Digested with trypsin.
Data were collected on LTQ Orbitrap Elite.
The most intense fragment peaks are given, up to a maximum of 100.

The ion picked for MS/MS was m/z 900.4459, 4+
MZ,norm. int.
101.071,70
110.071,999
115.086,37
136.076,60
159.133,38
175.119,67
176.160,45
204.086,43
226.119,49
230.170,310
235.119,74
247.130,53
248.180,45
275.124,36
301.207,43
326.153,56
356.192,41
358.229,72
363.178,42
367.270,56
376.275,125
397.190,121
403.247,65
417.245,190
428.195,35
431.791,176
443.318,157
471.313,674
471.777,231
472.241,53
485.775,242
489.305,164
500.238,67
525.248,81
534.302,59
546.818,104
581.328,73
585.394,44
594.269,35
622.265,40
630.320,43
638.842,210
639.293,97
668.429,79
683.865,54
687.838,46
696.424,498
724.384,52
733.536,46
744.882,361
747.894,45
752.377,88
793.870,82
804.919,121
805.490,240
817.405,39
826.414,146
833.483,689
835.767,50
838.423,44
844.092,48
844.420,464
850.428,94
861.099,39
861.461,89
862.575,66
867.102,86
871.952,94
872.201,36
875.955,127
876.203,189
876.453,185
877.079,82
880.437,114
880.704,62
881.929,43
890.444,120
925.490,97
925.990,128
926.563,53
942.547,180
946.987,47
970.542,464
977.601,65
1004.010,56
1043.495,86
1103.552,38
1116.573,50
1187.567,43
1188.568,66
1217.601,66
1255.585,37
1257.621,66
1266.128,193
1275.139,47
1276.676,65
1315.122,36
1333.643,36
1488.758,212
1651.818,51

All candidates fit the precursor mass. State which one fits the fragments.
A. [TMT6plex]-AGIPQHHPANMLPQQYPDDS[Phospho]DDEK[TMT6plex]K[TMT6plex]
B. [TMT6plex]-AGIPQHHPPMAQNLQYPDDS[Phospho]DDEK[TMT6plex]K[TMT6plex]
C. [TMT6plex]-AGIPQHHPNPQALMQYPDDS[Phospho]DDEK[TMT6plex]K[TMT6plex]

Pick B, [TMT6plex]-AGIPQHHPPMAQNLQYPDDS[Phospho]DDEK[TMT6plex]K[TMT6plex]. The number of matched b and y ions is 25 for A, 28 for B and 25 for C.

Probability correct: 99%
Peak assignments: 376.275 = y1, 733.536 = y2, 367.270 = y2^2, 862.575 = y3, 431.791 = y3^2, 977.601 = y4, 489.305 = y4^2, 546.818 = y5^2, 630.320 = y6^2, 687.838 = y7^2, 793.870 = y9^2, 1315.122 = y18^2, 877.079 = y18^3, 1043.495 = y22^3, 301.207 = b1, 358.229 = b2, 471.313 = b3, 696.424 = b5, 833.483 = b6, 417.245 = b6^2, 970.542 = b7, 485.775 = b7^2, 534.302 = b8^2, 683.865 = b11^2, 747.894 = b12^2, 804.919 = b13^2, 861.461 = b14^2, 925.490 = b15^2, 581.328 = y6-H3PO4^2, 1276.676 = y7-H3PO4, 638.842 = y7-H3PO4^2, 1488.758 = y9-H3PO4, 744.882 = y9-H3PO4^2, 1651.818 = y10-H3PO4, 826.414 = y10-H3PO4^2, 890.444 = y11-H3PO4^2, 946.987 = y12-H3PO4^2, 1004.010 = y13-H3PO4^2, 1103.552 = y15-H3PO4^2, 1217.601 = y17-H3PO4^2, 1266.128 = y18-H3PO4^2, 443.318 = a3, 668.429 = a5, 805.490 = a6, 942.547 = a7, 875.955 = parent-H3PO4^4, 226.119 = int. PQ, 235.119 = int. HP, 247.130 = int. HH-CO, 275.124 = int. HH, 326.153 = int. PPM, 356.192 = int. QNL, 363.178 = int. PQH, 397.190 = int. PPMA, 428.195 = int. PMAQ, 500.238 = int. PQHH, 525.248 = int. PPMAQ, 639.293 = int. PPMAQN, 101.071 = imm(Q), 110.071 = imm(H), 136.076 = imm(Y), 230.170 = cleaved tag, 876.203 = parent-H3PO4^4 13C, 876.453 = parent-H3PO4^4 13C2, 925.990 = b15^2 13C